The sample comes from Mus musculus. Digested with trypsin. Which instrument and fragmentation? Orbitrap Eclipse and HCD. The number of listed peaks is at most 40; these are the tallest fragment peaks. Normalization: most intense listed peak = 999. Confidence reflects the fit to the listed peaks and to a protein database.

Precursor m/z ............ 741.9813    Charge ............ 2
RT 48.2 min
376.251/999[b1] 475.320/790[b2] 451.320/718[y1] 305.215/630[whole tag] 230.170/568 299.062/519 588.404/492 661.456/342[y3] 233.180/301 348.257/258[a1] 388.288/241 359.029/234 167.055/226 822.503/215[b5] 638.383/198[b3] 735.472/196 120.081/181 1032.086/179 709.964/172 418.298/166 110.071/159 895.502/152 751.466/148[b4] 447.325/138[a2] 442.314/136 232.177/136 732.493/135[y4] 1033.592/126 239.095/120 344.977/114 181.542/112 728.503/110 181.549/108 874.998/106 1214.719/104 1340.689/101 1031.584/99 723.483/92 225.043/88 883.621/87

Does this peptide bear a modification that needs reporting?
Yep: a TMTpro tag on the N-terminus and a TMTpro tag on K8.

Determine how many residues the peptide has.
Number of residues: 8.

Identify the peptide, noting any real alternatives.
(tmtpro)-AVYIAPLK(tmtpro)
Certainty: 0.99
Likely co-fragmented peptide: (tmtpro)-AVLFC(cam)LSEDK(tmtpro)K(tmtpro) [z=3] - b3 588.404, b4 735.472, y2 883.621, b5 895.502, y5 1214.719